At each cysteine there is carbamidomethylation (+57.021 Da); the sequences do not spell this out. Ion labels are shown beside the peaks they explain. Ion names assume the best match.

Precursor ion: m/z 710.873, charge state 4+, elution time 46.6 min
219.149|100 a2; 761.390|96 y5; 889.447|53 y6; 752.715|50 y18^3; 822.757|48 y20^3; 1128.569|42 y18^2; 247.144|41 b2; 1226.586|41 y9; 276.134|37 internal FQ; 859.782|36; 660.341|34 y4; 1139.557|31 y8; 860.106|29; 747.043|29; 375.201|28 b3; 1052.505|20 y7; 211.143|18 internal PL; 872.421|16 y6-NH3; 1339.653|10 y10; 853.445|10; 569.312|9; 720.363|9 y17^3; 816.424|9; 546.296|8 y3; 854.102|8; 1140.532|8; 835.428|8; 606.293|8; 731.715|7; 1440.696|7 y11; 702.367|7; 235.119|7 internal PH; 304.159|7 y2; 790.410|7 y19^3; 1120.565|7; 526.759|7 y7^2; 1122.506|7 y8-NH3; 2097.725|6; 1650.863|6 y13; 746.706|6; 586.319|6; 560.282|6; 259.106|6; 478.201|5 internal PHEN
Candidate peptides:
- VFQPLPHENKPLTLSSYQTNK(+114.04)ER 99%
Formula: C126H198N36O39; Calculated mass: 2839.4617 Da; Explained intensity: 78%; From protein: Cystatin-B (Cstb, Q62426); Protein positions: 69-91; Observed mass: 2839.463 Da

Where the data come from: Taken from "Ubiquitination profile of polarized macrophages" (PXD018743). Source organism: Mus musculus. Sample details: material: macrophages; treatment: vehicle (PBS); extract: K-ε-GG ubiquitin remnant peptide enrichment. Proteins were subjected to digestion with trypsin. Acquisition: HCD on Q Exactive.